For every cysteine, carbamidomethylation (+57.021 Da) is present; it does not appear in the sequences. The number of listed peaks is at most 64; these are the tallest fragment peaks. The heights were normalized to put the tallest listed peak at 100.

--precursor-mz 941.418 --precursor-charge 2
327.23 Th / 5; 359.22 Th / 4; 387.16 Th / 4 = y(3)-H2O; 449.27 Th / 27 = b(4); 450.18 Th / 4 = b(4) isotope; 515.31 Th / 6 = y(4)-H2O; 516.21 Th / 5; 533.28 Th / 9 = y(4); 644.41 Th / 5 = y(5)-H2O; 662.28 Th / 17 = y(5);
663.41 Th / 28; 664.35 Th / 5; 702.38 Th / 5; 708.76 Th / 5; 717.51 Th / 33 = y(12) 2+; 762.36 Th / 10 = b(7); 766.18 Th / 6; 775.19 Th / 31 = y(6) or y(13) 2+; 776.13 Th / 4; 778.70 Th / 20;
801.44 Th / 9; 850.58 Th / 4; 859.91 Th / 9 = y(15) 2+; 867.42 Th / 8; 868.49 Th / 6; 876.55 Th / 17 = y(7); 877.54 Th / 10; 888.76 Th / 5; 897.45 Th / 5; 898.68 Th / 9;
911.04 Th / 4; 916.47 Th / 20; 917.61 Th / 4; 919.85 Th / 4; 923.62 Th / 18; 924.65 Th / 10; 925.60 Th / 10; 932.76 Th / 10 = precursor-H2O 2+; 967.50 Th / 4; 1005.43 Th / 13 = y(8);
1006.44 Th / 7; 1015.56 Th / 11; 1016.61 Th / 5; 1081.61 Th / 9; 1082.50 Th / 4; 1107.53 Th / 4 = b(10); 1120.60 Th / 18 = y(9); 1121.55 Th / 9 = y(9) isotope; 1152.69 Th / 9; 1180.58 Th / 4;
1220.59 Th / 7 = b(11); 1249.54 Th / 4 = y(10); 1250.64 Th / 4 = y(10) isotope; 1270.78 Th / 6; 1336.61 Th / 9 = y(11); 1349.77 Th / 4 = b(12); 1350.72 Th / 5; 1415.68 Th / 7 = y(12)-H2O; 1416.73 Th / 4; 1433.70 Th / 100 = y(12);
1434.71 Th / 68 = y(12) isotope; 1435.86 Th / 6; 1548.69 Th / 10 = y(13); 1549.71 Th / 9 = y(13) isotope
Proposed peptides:
- YGLDPSEDETLEQEEK [firm]
PTMs: none
Formula: C79H120N18O35
Calculated monoisotopic mass: 1880.8163 Da
Backbone bonds with an ion: 11 of 15
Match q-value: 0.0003
Residues the ladder does not order: G2-L3, Q13-K16

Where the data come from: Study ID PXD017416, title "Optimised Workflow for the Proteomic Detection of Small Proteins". The biological source of the sample is Bacillus subtilis subsp. subtilis str. 168. Sample conditions: strain: 168 trp+; material: cells; extract: trypsin digest; method: LTQ Orbitrap Elite, CID. Digestion: trypsin. The method of fragmentation was CID. Expect fragment mass errors of up to 0.5 m/z.